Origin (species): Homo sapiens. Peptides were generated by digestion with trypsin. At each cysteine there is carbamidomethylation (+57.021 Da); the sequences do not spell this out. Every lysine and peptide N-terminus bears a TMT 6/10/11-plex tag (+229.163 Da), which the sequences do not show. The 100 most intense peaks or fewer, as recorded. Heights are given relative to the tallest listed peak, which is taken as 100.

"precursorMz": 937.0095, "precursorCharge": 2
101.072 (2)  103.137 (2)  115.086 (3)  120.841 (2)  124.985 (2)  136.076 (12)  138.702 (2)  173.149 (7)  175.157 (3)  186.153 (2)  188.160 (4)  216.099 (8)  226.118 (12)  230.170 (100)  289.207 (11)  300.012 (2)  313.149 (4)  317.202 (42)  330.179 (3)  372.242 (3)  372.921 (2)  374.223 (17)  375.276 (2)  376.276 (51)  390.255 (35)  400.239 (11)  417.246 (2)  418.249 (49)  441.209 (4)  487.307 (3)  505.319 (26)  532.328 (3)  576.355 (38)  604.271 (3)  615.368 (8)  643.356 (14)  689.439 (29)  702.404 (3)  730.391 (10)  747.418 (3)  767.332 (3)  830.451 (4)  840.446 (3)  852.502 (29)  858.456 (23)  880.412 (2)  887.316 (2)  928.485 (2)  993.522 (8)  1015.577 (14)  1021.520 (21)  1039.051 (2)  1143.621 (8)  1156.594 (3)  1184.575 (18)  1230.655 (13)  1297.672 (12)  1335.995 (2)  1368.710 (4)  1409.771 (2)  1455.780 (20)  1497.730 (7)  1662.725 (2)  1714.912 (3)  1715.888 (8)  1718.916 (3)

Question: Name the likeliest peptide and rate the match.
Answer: STPQSQYYLAEK [firm]

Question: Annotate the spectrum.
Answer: 376.28 is y1 | 505.32 is y2 | 576.36 is y3 | 689.44 is y4 | 852.50 is y5 | 1015.58 is y6 | 1143.62 is y7 | 1230.66 is y8 | 1455.78 is y10 | 317.20 is b1 | 418.25 is b2 | 643.36 is b4 | 730.39 is b5 | 858.46 is b6 | 1021.52 is b7 | 1184.58 is b8 | 1297.67 is b9 | 1368.71 is b10 | 1497.73 is b11 | 400.24 is b2-H2O | 840.45 is b6-H2O | 289.21 is a1 | 390.26 is a2 | 487.31 is a3 | 615.37 is a4 | 993.52 is a7 | 928.49 is parent-NH3²⁺ | 216.10 is int. QS | 226.12 is int. PQ | 313.15 is int. PQS | 441.21 is int. PQSQ | 604.27 is int. PQSQY | 767.33 is int. PQSQYY | 101.07 is immonium Q | 136.08 is immonium Y | 230.17 is intact tag